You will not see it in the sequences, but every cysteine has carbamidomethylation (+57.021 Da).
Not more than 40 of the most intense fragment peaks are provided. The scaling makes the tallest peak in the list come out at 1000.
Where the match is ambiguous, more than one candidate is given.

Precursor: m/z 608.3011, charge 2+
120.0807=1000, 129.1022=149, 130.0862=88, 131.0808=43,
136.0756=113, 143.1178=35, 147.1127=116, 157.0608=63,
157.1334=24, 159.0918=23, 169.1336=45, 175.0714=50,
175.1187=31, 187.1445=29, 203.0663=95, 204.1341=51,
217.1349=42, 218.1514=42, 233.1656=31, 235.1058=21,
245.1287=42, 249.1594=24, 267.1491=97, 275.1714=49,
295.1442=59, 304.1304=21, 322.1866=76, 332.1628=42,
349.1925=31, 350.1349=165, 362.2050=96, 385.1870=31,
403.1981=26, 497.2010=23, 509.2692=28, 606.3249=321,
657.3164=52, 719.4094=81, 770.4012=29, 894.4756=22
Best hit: SDFFIPFSAGK
P(correct): 0.90
Close rivals: none
Elemental formula: C59H82N12O16
Calculated mass: 1214.5972 Da
Error: -7.8 ppm
Explained intensity: 78%
Bond coverage: 9 of 10
Precursor neutral mass: 1214.588 Da
Interpreted peaks: immonium F = 120.0807, y6 = 606.3249, b3 = 350.1349, y1-18 = 129.1022, y1 = 147.1127, int(FF-28) = 267.1491, y4 = 362.2050, b2 = 203.0663, y1-17 = 130.0862, y7 = 719.4094, int(FF) = 295.1442, y2 = 204.1341, a2 = 175.0714, y3 = 275.1714, int(PFS) = 332.1628, int(PF-28) = 217.1349, int(PF) = 245.1287, y5 = 509.2692, int(PFSA) = 403.1981, b4 = 497.2010, int(FS) = 235.1058

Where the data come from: Digestion protease: trypsin. Fragmentation: HCD; instrument: Q Exactive HF.